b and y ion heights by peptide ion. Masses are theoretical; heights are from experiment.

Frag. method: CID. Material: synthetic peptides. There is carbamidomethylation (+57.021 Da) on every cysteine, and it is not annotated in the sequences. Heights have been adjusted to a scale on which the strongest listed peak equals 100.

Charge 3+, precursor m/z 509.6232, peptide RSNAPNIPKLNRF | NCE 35
166.086=3 y1
215.114=2 b4²⁺
263.640=5 b5²⁺
320.662=6 b6²⁺
339.208=8 y5²⁺
358.183=3 b3
377.204=8 b7²⁺
387.735=82 y6²⁺
425.730=3 b8²⁺
429.220=26 b4
436.230=20 y3
444.277=11 y7²⁺
489.778=7 b9²⁺
501.298=15 y8²⁺
546.320=2 b10²⁺
549.314=39 y4
549.825=13 y9²⁺
585.343=2 y10²⁺
603.341=3 b11²⁺
640.316=85 b6
642.365=8 y11²⁺
677.409=13 y5
681.392=8 b12²⁺
685.881=7 y12²⁺
753.400=66 b7
774.462=100 y6
887.546=2 y7

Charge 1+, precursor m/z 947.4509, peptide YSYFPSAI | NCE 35
290.171=1 y3
387.224=100 y4
414.166=3 b3
534.292=27 y5
561.234=8 b4
658.287=5 b5
697.356=13 y6
745.319=8 b6
816.356=69 b7

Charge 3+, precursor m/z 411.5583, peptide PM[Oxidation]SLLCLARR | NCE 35
175.119=2 y1
245.095=6 b2
338.190=2 y5²⁺
394.732=5 y6²⁺
402.257=3 y3
494.790=100 y8²⁺
529.778=3 b9²⁺
558.296=1 b5
568.307=39 y9²⁺

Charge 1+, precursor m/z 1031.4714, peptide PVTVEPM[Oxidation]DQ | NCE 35
409.139=4 y3
506.192=100 y4
526.287=13 b5
623.340=1 b6
635.234=10 y5
734.303=5 y6
770.375=4 b7
835.350=9 y7
885.402=42 b8

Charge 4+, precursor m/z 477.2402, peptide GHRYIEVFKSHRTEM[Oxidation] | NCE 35
166.053=17 y1
195.088=14 b2
257.630=11 b4²⁺
259.450=3 y6³⁺
276.626=8 y4²⁺
314.172=50 b5²⁺
345.155=11 y5²⁺
351.189=8 b3
377.542=11 b9³⁺
378.693=58 b6²⁺
384.194=11 y9³⁺
388.671=25 y6²⁺
396.144=6 y3
406.552=8 b10³⁺
427.208=25 y10³⁺
428.227=39 b7²⁺
452.719=72 y7²⁺
501.761=14 b8²⁺
504.272=11 b12³⁺
514.252=14 b4
526.253=47 y8²⁺
537.955=6 b13³⁺
552.245=14 y4
565.809=33 b9²⁺
571.291=42 y13³⁺
575.787=83 y9²⁺
580.969=19 b14³⁺
609.325=11 b10²⁺
616.977=11 y14³⁺
627.336=11 b5
640.309=100 y10²⁺
689.304=17 y5
696.851=6 y11²⁺
756.379=14 b6
776.336=17 y6
778.382=6 y12²⁺
855.447=11 b7
856.433=6 y13²⁺
1002.516=11 b8

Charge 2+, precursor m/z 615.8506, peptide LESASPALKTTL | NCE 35
233.150=6 y2
243.134=15 b2
323.710=2 y6²⁺
330.166=7 b3
334.197=4 y3
372.237=3 y7²⁺
401.203=3 b4
415.753=3 y8²⁺
451.271=8 y9²⁺
462.292=28 y4
488.235=19 b5
494.787=9 y10²⁺
499.779=3 b10²⁺
550.303=31 b11²⁺
559.309=8 y11²⁺
575.376=11 y5
585.288=12 b6
646.413=2 y6
656.325=6 b7
743.466=100 y7
769.409=16 b8
830.498=38 y8
897.504=11 b9
901.535=7 y9
988.567=50 y10
998.552=15 b10
1099.599=8 b11
1117.610=1 y11

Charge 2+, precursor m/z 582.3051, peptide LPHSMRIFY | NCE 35
348.203=1 b3
435.235=2 b4
477.237=100 y7²⁺
491.768=13 b8²⁺
525.763=8 y8²⁺
729.375=2 y5
816.407=6 y6
953.466=3 y7
982.529=1 b8

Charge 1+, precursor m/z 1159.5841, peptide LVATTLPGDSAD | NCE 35
486.292=2 b5
561.215=100 y6
599.376=13 b6
674.299=14 y7
753.451=1 b8
775.347=3 y8
868.477=9 b9
876.395=6 y9
947.432=8 y10
955.509=7 b10
1026.547=22 b11
1046.500=2 y11

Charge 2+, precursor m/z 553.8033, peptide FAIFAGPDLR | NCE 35
175.119=4 y1
219.113=25 b2
288.203=53 y2
332.197=31 b3
388.208=2 y7²⁺
403.230=20 y3
444.751=47 y8²⁺
479.265=22 b4
480.269=7 y9²⁺
500.283=32 y4
557.304=16 y5
607.324=22 b6
628.341=79 y6
775.410=100 y7
819.404=14 b8
888.494=30 y8
932.488=3 b9
959.531=2 y9

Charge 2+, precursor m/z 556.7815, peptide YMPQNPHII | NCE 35
295.111=30 b2
382.245=2 y3
409.730=6 y7²⁺
434.692=2 b7²⁺
479.298=7 y4
491.234=11 b8²⁺
520.222=3 b4
593.341=3 y5
634.265=3 b5
818.452=100 y7

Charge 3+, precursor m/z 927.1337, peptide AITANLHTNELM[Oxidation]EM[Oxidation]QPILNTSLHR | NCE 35
312.178=5 y2
425.262=3 y3
471.256=5 b5
512.294=8 y4
525.806=20 y9²⁺
584.340=5 b6
589.812=5 b11²⁺
613.342=22 y5
663.353=12 y11²⁺
721.399=10 b7
727.385=35 y6
801.369=23 b14²⁺
822.447=15 b8
840.469=37 y7
857.934=10 y14²⁺
865.398=42 b15²⁺
913.924=3 b16²⁺
936.490=3 b9
953.553=10 y8
970.466=5 b17²⁺
979.477=10 y16²⁺
1027.008=5 b18²⁺
1030.001=17 y17²⁺
1050.605=100 y9
1065.532=15 b10
1084.030=7 b19²⁺
1098.530=53 y18²⁺
1134.554=5 b20²⁺
1155.073=15 y19²⁺
1178.664=38 y10
1212.094=17 y20²⁺
1234.612=3 b22²⁺
1247.613=15 y21²⁺
1298.136=27 y22²⁺
1303.141=20 b23²⁺
1325.699=22 y11
1454.694=15 b13
1601.777=7 y13
1729.788=12 b15

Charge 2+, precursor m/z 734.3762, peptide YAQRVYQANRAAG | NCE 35
235.108=1 b2
344.180=2 y7²⁺
363.166=6 b3
374.215=7 y4
391.203=3 b6²⁺
425.712=2 y8²⁺
455.233=2 b7²⁺
475.246=2 y9²⁺
488.258=16 y5
519.267=41 b4
547.773=14 b9²⁺
553.297=6 y10²⁺
559.295=40 y6
617.326=48 y11²⁺
618.336=17 b5
625.823=48 b10²⁺
652.845=6 y12²⁺
661.342=9 b11²⁺
687.353=48 y7
696.860=48 b12²⁺
781.399=38 b6
850.417=100 y8
909.458=57 b7
949.485=79 y9
980.495=36 b8
1094.538=18 b9
1105.586=2 y10
1233.645=11 y11